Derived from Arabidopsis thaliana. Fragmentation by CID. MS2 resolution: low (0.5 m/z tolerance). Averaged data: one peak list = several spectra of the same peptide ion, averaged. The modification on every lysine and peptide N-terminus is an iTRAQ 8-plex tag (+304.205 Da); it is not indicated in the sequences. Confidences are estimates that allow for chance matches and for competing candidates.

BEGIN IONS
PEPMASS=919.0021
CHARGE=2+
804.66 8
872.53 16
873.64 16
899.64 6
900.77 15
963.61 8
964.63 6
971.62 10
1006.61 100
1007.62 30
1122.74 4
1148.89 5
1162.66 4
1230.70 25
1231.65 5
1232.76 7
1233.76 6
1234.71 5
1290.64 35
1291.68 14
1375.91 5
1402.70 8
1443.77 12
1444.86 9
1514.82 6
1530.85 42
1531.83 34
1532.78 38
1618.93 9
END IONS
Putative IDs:
1. LEGISSN[+0.9840]GGGVVSLSR (90%)
Elemental formula: C70[13C]7H133N22[15N]O28; Calculated monoisotopic mass: 1835.9896 Da; Share of listed intensity explained: 41%; Cleavages seen: 4 of 15; From protein: Cyclase-associated protein 1 (CAP1, O65902); Protein positions: 16-31; Organism: Arabidopsis thaliana; Order not shown by the fragments: L1-E2, G3-S5, S6-N7, G8-V12, S13-R16
Identified fragments: 804.66 = b5+, 1006.61 = b7+, 1007.62 = b7+ 13C, 1290.64 = y14+, 1291.68 = y14+ 13C, 1375.91 = b12+, 1402.70 = y15-NH3+